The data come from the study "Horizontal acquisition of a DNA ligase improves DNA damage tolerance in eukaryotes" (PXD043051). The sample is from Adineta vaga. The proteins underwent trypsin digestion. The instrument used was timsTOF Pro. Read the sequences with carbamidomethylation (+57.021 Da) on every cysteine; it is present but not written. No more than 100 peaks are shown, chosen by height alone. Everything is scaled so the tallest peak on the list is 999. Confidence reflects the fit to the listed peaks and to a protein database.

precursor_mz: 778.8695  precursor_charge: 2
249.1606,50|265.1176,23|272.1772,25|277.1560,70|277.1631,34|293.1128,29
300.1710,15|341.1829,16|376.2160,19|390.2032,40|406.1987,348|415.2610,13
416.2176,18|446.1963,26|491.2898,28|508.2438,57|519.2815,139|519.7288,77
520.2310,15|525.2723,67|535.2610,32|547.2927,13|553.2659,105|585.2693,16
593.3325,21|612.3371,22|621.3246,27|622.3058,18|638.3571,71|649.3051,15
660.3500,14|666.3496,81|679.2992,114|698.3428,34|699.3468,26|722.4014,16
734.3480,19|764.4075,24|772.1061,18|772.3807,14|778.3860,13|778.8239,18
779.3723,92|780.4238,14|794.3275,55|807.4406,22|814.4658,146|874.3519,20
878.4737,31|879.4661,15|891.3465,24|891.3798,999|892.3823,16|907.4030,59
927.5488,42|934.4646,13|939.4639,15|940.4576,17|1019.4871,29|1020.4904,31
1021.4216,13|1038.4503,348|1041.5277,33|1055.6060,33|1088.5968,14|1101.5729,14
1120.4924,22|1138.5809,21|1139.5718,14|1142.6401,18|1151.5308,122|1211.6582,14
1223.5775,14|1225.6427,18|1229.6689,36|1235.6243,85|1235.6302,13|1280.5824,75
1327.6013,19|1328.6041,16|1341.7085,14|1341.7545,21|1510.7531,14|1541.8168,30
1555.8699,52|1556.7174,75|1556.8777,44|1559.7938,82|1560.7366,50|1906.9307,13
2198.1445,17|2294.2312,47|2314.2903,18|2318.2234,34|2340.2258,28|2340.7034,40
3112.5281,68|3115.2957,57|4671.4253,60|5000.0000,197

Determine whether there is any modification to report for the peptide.
None to report.

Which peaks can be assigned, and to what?
679.30 -> y5 | 794.33 -> y6 | 891.38 -> y7 | 446.20 -> y7^2 | 519.73 -> y8^2 | 1151.53 -> y9 | 1280.58 -> y10 | 277.16 -> b2 | 406.20 -> b3 | 519.28 -> b4 | 666.35 -> b5 | 1038.45 -> b8 | 874.35 -> y7-NH3 | 1021.42 -> y8-NH3 | 249.16 -> a2 | 491.29 -> a4 | 638.36 -> a5 | 1556.72 -> prec | 265.12 -> internal-YE-CO | 293.11 -> internal-YE | 390.20 -> internal-ELF | 553.27 -> internal-YELF | 520.23 -> y8^2 M+1 | 892.38 -> y7 M+1

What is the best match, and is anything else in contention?
IYELFPDCACLR (high, 99%)

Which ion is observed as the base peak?
m/z 891.3798 corresponds to y7, i.e. the last 7 residues (PDCACLR), charge 1+.

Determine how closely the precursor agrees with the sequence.
Theory gives m/z 778.8654; the error is then +5.2 ppm.